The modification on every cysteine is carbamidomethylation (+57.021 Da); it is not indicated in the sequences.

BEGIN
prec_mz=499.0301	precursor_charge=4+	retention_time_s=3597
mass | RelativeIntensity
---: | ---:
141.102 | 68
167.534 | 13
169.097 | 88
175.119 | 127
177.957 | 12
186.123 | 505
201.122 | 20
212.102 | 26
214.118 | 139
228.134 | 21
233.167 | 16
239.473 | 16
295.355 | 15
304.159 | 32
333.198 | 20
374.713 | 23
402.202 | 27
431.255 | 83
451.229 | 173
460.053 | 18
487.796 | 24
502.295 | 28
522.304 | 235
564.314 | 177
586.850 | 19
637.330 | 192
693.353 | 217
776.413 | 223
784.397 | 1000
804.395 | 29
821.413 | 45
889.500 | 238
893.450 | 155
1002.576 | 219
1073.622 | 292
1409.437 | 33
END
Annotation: b10 at 1073.622, b8 at 889.500, b7 at 776.413, b9 at 1002.576, y5 at 693.353, y4 at 564.314, y3 at 451.229, y1 at 175.119, y6 at 821.413, y2 at 304.159, y6-NH3 at 804.395, y6-H2O++ at 402.202, b11++ at 586.850
Proposed peptides:
1) LRPSHGQILAVQELFER (confidence 99%)
Modified residues: none
Formula: C89H145N27O25
Calculated monoisotopic mass: 1992.0905 Da
Precursor mass error: +0.4 ppm
Intensity explained: 40%
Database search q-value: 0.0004

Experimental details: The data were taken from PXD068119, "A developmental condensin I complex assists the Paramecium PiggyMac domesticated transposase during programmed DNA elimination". The sample was obtained from Paramecium tetraurelia. The digesting enzyme was trypsin. Instrument used: timsTOF Pro 2.